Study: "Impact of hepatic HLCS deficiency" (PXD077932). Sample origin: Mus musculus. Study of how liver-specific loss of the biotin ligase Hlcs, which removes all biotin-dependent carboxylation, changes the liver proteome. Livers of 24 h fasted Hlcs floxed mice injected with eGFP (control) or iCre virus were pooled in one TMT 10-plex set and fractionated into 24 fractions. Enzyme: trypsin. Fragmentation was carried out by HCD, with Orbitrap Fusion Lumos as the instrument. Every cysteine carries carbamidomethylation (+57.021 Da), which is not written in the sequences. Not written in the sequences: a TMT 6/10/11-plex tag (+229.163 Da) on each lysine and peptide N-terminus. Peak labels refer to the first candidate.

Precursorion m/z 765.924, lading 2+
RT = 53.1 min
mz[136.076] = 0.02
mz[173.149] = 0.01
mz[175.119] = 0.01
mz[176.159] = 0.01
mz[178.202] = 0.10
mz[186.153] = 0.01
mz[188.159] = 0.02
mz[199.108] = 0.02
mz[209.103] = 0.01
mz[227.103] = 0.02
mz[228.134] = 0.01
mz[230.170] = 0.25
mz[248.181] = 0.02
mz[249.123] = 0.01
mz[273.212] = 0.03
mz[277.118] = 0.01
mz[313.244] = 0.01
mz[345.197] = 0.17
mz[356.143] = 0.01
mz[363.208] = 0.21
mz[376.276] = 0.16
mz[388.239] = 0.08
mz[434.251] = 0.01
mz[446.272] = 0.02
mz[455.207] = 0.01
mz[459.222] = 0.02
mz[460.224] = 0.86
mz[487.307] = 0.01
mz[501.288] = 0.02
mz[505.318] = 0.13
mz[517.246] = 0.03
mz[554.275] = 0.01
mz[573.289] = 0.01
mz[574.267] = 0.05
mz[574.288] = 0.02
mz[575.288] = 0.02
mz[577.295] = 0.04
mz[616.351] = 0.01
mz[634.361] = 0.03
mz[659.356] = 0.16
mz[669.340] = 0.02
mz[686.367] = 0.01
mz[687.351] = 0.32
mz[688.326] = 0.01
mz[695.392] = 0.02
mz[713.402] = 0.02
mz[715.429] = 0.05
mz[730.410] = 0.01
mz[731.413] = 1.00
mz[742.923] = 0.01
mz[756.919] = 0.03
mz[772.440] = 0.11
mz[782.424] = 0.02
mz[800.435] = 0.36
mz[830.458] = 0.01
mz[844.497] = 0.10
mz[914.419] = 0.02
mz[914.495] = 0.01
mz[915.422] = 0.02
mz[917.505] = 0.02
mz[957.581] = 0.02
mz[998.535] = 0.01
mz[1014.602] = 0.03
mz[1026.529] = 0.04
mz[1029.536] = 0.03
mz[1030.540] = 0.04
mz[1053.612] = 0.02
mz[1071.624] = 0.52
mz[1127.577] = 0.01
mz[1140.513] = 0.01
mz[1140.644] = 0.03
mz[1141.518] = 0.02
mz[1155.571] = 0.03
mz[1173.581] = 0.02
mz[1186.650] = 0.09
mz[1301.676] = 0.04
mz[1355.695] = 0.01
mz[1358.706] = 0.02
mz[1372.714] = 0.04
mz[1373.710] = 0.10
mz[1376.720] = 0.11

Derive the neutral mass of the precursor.
Neutral mass = 2 × (m/z − 1.00728) = 1529.833 Da.

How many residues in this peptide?
10 residues.

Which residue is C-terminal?
K = lysine.

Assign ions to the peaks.
731.41 y4 | 460.22 b2 | 1071.62 y8 | 800.44 b6 | 687.35 b5 | 230.17 intact tag | 345.20 b1 | 376.28 y1 | 659.36 a5 | 505.32 y2 | 772.44 a6 | 844.50 y5 | 1186.65 y9 | 574.27 b4 | 1026.53 b8 | 1155.57 b9 | 634.36 y3 | 756.92 parent-H2O^2 | 1014.60 y7 | 517.25 b3 | 713.40 y4-H2O | 1053.61 y8-H2O | 227.10 int PE | 957.58 y6 | 782.42 b6-H2O | 199.11 int PE-CO | 669.34 b5-H2O | 228.13 int GGL | 998.54 a8 | 356.14 int PEE | 487.31 y2-H2O | 616.35 y3-H2O | 1127.58 a9

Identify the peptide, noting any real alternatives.
DN(deam)GGLIPEEK
Conf.: 99%

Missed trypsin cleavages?
None were missed.

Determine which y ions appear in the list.
y1, y2, y3, y4, y5, y6, y7, y8 and y9.

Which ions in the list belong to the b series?
b1, b2, b3, b4, b5, b6, b8 and b9.

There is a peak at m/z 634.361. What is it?
mz=634.361; ion=y3; description=the last 3 residues (EEK), charge 1+